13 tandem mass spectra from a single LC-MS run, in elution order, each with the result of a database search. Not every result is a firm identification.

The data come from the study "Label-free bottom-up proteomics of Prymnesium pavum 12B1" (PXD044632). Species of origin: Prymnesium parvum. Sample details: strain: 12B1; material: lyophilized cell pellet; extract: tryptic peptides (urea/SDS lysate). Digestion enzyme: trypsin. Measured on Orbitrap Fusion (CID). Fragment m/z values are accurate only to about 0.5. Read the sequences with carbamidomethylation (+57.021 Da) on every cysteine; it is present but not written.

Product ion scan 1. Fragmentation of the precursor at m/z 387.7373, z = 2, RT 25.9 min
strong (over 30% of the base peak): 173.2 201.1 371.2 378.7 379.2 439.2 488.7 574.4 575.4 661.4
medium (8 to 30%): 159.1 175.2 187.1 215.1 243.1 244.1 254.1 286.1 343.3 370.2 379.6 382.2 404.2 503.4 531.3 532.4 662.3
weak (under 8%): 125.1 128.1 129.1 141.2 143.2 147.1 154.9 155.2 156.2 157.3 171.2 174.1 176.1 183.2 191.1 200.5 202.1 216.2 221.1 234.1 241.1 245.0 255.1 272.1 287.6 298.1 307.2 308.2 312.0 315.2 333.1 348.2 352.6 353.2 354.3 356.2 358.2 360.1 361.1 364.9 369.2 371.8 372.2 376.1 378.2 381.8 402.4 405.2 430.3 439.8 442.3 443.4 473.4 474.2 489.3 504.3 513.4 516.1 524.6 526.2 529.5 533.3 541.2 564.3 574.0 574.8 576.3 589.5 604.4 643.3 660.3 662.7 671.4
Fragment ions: 147.1 (y1); 234.1 (y2); 404.2 (y4); 503.4 (y5); 574.4 (y6); 661.4 (y7); 201.1 (b2); 272.1 (b3); 371.2 (b4); 442.3 (b5); 315.2 (y3-H2O); 243.1 (y5-H2O^2); 254.1 (b3-H2O); 353.2 (b4-H2O); 173.2 (a2); 378.7 (parent-H2O^2); 504.3 (y5 13C); 662.3 (y7 13C)
Match: LSAVAVSK
Certainty: 99%
Calculated monoisotopic mass: 773.4647 Da
Protein match: histidine kinase (AB1Y20_010543, A0AB34JSY6)

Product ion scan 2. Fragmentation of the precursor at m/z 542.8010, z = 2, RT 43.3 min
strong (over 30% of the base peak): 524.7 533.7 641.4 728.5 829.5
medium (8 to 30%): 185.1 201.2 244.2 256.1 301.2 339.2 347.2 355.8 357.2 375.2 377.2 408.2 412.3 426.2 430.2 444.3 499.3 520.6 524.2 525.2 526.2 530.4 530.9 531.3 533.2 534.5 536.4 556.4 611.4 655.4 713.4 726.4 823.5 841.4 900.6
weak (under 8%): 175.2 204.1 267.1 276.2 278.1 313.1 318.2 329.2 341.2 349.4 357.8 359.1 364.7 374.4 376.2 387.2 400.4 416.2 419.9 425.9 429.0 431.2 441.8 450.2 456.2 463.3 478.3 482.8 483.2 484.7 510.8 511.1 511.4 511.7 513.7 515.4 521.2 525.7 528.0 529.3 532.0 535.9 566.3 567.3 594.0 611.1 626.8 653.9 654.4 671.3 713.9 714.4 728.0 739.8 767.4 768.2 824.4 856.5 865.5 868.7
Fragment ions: 204.1 (y2); 318.2 (y3); 641.4 (y6); 728.5 (y7); 829.5 (y8); 900.6 (y9); 499.3 (y10^2); 185.1 (b2); 256.1 (b3); 357.2 (b4); 444.3 (b5); 654.4 (b7); 767.4 (b8); 301.2 (y3-NH3); 339.2 (b4-H2O); 426.2 (b5-H2O); 533.7 (parent-H2O^2)
Match: SPATSPLLNGK
Certainty: 99%
Calculated monoisotopic mass: 1083.5924 Da
Protein match: Plastid lipid-associated protein/fibrillin conserved domain-containing protein (AB1Y20_005559, A0AB34J4N2)

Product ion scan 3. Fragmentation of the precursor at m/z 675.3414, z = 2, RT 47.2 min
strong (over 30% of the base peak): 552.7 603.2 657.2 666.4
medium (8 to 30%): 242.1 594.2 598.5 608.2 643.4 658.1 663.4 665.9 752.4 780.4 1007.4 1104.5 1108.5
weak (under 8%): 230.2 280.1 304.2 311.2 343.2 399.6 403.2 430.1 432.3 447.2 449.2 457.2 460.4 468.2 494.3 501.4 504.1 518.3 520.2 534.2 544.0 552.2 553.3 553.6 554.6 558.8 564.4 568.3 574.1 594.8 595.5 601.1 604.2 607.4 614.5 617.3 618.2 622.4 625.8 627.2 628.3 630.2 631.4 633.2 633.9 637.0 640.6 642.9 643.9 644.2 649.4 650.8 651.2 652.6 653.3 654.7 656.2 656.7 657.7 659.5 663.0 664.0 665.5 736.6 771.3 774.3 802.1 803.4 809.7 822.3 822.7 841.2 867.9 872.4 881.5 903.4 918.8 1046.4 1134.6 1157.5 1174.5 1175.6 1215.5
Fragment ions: 822.3 (y8); 1007.4 (y10); 1108.5 (y11); 242.1 (b2); 343.2 (b3); 1175.6 (b12); 598.5 (b6-NH3); 872.4 (b9-H2O); 1157.5 (b12-H2O); 666.4 (parent-H2O^2)
Match: LQTGQSGSMTALR
Certainty: 80%

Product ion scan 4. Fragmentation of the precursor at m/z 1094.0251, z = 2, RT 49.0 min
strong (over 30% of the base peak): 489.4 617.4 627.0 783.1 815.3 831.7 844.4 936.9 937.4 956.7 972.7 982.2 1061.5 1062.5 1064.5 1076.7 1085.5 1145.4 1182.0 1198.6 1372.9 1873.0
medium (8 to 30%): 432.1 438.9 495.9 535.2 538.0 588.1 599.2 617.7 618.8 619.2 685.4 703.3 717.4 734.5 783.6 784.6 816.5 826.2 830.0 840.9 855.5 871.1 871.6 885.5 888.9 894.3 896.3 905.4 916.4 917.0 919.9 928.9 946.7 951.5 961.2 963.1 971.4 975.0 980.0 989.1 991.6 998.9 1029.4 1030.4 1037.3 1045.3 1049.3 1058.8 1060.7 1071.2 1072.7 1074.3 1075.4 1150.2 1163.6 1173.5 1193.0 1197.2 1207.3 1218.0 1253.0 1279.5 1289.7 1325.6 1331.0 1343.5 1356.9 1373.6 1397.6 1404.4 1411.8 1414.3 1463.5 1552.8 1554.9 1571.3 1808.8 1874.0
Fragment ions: 432.1 (y4); 489.4 (y5); 617.4 (y6); 844.4 (y8); 972.7 (y9); 1356.9 (y13); 1873.0 (y18); 937.4 (y18^2); 831.7 (b9); 1343.5 (b14); 1198.6 (b13-NH3); 1325.6 (b14-H2O); 1552.8 (b16-H2O); 1085.5 (parent-H2O^2); 1874.0 (y18 13C)
Match: GSVAPTNM[Oxidation]GGNNVQQVQGGSLR
Certainty: 90%
Calculated monoisotopic mass: 2186.0498 Da
Protein match: Uncharacterized protein (AB1Y20_017270, A0AB34JK02)

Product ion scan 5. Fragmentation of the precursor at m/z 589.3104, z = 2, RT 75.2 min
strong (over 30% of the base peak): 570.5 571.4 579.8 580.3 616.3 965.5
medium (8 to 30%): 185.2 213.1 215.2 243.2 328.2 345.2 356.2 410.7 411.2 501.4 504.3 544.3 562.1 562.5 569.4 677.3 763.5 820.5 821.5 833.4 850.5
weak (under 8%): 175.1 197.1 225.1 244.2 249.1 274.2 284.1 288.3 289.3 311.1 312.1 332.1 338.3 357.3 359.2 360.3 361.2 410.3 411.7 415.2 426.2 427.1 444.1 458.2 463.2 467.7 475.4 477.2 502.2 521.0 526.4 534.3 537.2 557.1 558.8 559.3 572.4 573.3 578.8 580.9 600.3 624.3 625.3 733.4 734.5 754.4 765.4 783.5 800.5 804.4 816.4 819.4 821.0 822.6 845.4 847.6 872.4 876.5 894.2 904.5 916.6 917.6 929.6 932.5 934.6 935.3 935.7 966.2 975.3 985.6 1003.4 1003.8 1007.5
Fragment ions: 175.1 (y1); 274.2 (y2); 345.2 (y3); 501.4 (y5); 616.3 (y6); 763.5 (y7); 850.5 (y8); 965.5 (y9); 213.1 (b2); 328.2 (b3); 415.2 (b4); 562.1 (b5); 677.3 (b6); 833.4 (b8); 904.5 (b9); 544.3 (b5-H2O); 985.6 (b10-H2O); 185.2 (a2); 579.8 (parent-H2O^2); 502.2 (y5 13C)
Match: LVDSFDGVAVR
Certainty: 99%
Calculated monoisotopic mass: 1176.6139 Da
Protein match: RCC1-like domain-containing protein (AB1Y20_015589, A0AB34K190)

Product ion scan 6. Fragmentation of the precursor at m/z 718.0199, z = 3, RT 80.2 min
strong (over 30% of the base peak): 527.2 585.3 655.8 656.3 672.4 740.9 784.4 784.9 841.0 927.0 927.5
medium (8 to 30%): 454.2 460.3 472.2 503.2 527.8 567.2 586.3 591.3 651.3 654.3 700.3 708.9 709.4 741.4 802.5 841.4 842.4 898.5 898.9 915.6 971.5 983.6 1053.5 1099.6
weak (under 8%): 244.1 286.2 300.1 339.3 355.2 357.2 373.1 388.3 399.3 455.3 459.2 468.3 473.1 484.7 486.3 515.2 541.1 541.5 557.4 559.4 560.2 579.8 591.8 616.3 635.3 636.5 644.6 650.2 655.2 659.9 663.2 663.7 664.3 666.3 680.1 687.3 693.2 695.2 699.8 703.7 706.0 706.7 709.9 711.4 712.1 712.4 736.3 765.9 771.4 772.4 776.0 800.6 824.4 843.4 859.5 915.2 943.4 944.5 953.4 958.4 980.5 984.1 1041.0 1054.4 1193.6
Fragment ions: 635.3 (y6); 736.3 (y7); 1053.5 (y10); 527.2 (y10^2); 591.3 (y11^2); 655.8 (y12^2); 740.9 (y14^2); 784.4 (y15^2); 841.0 (y16^2); 898.5 (y17^2); 927.0 (y18^2); 983.6 (y19^2); 300.1 (b3); 357.2 (b4); 472.2 (b5); 585.3 (b6); 672.4 (b7); 842.4 (b9); 971.5 (b10); 486.3 (b10^2); 1099.6 (b11); 708.9 (b14^2); 454.2 (b5-H2O); 567.2 (b6-H2O); 654.3 (b7-H2O); 711.4 (b8-H2O); 700.3 (b14-NH3^2 or b14-H2O^2); 455.3 (b5-H2O 13C); 473.1 (b5 13C); 586.3 (b6 13C); 655.2 (b7-H2O 13C); 843.4 (b9 13C); 1054.4 (y10 13C)
Match: ADLGDLSGLEKPGYTM[Oxidation]VNGAK
Certainty: 99%
Calculated monoisotopic mass: 2151.0518 Da
Protein match: protochlorophyllide reductase (AB1Y20_002496, A0AB34JB86)

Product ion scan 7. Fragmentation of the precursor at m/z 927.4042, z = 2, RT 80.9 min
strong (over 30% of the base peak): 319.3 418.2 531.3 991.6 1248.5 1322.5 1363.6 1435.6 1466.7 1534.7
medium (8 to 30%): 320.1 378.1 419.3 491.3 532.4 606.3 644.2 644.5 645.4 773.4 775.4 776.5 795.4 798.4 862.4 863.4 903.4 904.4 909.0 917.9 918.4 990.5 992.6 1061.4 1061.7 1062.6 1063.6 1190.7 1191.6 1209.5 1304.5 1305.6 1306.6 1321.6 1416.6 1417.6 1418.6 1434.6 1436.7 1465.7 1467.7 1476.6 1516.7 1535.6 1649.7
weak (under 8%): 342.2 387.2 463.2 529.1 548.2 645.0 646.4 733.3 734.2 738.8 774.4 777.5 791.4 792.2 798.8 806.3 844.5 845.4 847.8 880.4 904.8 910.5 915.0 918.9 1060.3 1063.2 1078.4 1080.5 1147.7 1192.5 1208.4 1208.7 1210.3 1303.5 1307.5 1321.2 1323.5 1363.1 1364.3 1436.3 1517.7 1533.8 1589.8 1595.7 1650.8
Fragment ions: 548.2 (y4); 1248.5 (y10); 1363.6 (y11); 1476.6 (y12); 738.8 (y12^2); 1589.8 (y13); 795.4 (y13^2); 378.1 (b3); 491.3 (b4); 606.3 (b5); 1062.6 (b9); 1306.6 (b11); 1466.7 (b12); 531.3 (y4-NH3); 775.4 (y6-NH3); 903.4 (y7-H2O); 463.2 (a4); 918.4 (parent-H2O^2); 904.4 (y7-H2O 13C); 1307.5 (b11 13C); 1467.7 (b12 13C)
Match: TYLIDPDDEDECLQK
Certainty: 99%
Calculated monoisotopic mass: 1852.8037 Da
Protein match: FKBP3 basic tilted helix bundle domain-containing protein (AB1Y20_006610, A0AB34J193)

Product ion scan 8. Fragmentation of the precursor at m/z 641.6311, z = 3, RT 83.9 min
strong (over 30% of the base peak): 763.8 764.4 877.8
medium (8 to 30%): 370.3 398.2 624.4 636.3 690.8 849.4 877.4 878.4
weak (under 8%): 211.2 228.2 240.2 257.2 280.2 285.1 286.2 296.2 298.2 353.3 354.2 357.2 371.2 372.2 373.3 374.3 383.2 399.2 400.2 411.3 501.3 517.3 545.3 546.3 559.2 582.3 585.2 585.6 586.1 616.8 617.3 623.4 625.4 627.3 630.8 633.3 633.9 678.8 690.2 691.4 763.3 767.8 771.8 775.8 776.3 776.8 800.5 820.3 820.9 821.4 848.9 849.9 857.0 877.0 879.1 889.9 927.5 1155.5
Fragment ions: 373.3 (y3); 763.8 (y12^2); 877.4 (y15^2); 285.1 (b4); 398.2 (b5); 545.3 (b6); 370.3 (a5)
Match: GLGGIFFDDQNDRDPEK
Certainty: 90%
Calculated monoisotopic mass: 1921.8806 Da
Protein match: coproporphyrinogen oxidase (AB1Y20_003871, A0AB34J8I0)

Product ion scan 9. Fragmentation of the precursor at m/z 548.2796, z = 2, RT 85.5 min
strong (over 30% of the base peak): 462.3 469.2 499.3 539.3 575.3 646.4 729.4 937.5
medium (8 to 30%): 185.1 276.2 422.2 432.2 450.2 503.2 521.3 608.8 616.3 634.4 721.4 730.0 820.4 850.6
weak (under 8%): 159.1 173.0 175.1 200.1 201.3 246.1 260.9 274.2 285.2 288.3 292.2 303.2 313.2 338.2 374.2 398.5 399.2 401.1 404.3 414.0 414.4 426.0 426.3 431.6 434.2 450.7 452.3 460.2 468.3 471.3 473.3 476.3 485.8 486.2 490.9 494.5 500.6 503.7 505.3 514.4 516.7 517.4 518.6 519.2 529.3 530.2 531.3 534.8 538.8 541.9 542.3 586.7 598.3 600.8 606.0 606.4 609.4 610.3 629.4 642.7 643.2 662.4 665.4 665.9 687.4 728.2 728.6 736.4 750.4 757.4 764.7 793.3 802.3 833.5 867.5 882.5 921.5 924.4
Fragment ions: 175.1 (y1); 276.2 (y2); 462.3 (y3); 575.3 (y4); 646.4 (y5); 850.6 (y7); 937.5 (y8); 469.2 (y8^2); 246.1 (b3); 303.2 (b4); 450.2 (b5); 521.3 (b6); 634.4 (b7); 820.4 (b8); 921.5 (b9); 629.4 (y5-NH3); 833.5 (y7-NH3); 285.2 (b4-H2O); 432.2 (b5-H2O); 503.2 (b6-H2O); 616.3 (b7-H2O); 422.2 (a5); 539.3 (parent-H2O^2)
Match: SASGFALWTR
Certainty: 99%
Calculated monoisotopic mass: 1094.5509 Da
Protein match: NAD(P)(+)--arginine ADP-ribosyltransferase (AB1Y20_013272, A0AB34IL50)

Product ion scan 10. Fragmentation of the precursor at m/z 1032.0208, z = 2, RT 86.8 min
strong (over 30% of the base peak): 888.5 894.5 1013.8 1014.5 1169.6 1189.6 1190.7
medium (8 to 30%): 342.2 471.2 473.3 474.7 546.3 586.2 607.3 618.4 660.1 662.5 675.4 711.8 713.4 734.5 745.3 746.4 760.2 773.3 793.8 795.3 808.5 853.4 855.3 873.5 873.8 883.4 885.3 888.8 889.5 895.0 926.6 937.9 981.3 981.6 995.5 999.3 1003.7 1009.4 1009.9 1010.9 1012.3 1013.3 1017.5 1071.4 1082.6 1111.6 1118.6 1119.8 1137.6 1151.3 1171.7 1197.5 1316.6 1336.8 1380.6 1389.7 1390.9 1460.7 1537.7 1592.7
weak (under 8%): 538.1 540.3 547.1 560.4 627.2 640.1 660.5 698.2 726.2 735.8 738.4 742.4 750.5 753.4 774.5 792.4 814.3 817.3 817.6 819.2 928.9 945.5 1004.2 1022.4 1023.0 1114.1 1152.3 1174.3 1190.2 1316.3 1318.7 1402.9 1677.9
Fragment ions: 471.2 (y4); 894.5 (y8); 1137.6 (y11); 817.6 (y15^2); 926.6 (b8); 1082.6 (b10); 1169.6 (b11); 1592.7 (b15); 560.4 (y11-H2O^2); 745.3 (b7-H2O); 746.4 (b7-NH3); 1460.7 (b14-H2O); 981.6 (y9 or y18^2)
Match: TQISGYLYGVSPPDNPQVK
Certainty: 90%
Calculated monoisotopic mass: 2062.0371 Da
Protein match: MPN domain-containing protein (AB1Y20_013004, A0AB34IJZ9)

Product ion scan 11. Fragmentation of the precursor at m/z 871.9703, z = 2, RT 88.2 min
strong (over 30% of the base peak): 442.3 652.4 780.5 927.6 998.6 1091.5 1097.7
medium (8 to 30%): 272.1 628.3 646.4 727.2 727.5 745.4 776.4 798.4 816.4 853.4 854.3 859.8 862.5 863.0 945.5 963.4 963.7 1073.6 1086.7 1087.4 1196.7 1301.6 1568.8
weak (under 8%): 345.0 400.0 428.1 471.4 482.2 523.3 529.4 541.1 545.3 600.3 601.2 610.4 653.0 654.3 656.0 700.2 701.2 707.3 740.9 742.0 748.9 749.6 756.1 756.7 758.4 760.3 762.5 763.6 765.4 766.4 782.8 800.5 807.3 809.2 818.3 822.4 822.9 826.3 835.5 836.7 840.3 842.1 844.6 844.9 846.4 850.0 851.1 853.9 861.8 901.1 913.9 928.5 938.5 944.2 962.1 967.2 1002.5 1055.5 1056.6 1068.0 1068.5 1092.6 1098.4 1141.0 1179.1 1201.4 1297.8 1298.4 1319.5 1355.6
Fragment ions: 442.3 (y4); 652.4 (y6); 780.5 (y7); 927.6 (y8); 998.6 (y9); 1097.7 (y10); 1196.7 (y11); 1297.8 (y12); 646.4 (b6); 745.4 (b7); 816.4 (b8); 963.4 (b9); 1091.5 (b10); 1301.6 (b12); 1568.8 (b15); 762.5 (y7-H2O); 628.3 (b6-H2O); 727.5 (b7-H2O); 798.4 (b8-H2O); 945.5 (b9-H2O); 1073.6 (b10-H2O); 863.0 (parent-H2O^2); 928.5 (y8 13C); 1092.6 (b10 13C)
Match: TESQTVVAFQPLPAVR
Certainty: 99%
Calculated monoisotopic mass: 1741.9363 Da

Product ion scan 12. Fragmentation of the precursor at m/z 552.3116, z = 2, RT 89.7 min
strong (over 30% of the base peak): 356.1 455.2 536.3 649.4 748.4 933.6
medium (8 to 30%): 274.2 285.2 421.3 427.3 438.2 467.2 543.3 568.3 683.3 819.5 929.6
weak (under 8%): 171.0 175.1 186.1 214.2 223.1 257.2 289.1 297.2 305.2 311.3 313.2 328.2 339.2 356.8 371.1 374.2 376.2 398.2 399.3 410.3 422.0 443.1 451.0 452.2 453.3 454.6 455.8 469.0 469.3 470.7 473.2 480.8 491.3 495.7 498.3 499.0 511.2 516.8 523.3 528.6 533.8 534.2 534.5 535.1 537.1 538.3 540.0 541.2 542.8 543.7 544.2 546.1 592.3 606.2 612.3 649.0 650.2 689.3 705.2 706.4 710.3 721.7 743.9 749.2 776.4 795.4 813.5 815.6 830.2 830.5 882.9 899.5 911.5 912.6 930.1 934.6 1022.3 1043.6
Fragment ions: 175.1 (y1); 274.2 (y2); 421.3 (y3); 536.3 (y4); 649.4 (y5); 748.4 (y6); 819.5 (y7); 933.6 (y8); 467.2 (y8^2); 171.0 (b2); 285.2 (b3); 356.1 (b4); 455.2 (b5); 568.3 (b6); 683.3 (b7); 830.5 (b8); 929.6 (b9); 339.2 (b4-NH3); 438.2 (b5-NH3); 813.5 (b8-NH3); 328.2 (a4); 427.3 (a5); 543.3 (parent-H2O^2); 934.6 (y8 13C)
Match: AVNAVLDFVR
Certainty: 99%
Calculated monoisotopic mass: 1102.6135 Da
Protein match: 3-hydroxy-3-methylglutaryl coenzyme A reductase (AB1Y20_021027, A0AB34JIG5)

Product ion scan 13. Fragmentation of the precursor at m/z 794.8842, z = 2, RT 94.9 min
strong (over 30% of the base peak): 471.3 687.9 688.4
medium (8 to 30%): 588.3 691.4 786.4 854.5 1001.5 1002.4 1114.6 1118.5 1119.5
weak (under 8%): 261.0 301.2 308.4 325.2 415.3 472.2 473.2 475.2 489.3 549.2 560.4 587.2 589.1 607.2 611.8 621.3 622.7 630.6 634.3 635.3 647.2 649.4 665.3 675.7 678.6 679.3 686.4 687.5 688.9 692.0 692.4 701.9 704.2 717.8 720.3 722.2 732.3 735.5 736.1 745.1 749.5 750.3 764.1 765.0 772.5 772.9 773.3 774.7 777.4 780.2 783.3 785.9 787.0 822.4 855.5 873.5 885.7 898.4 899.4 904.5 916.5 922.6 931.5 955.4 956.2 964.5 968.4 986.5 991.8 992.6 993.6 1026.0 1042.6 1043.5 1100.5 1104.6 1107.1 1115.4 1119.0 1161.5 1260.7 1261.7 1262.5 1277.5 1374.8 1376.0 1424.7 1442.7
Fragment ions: 471.3 (y4); 691.4 (y6); 854.5 (y7); 1001.5 (y8); 1114.6 (y9); 1374.8 (y11); 687.9 (y11^2); 475.2 (b4); 588.3 (b5); 735.5 (b6); 898.4 (b7); 955.4 (b8); 1118.5 (b9); 1442.7 (b12); 1100.5 (b9-H2O); 1424.7 (b12-H2O); 560.4 (a5); 472.2 (y4 13C); 589.1 (b5 13C); 855.5 (y7 13C); 899.4 (b7 13C); 1002.4 (y8 13C)
Match: VDPYIM[Oxidation]YGYPNLK
Certainty: 99%
Calculated monoisotopic mass: 1587.7643 Da
Protein match: 60S ribosomal protein L7 (AB1Y20_013660, A0AB34IG56)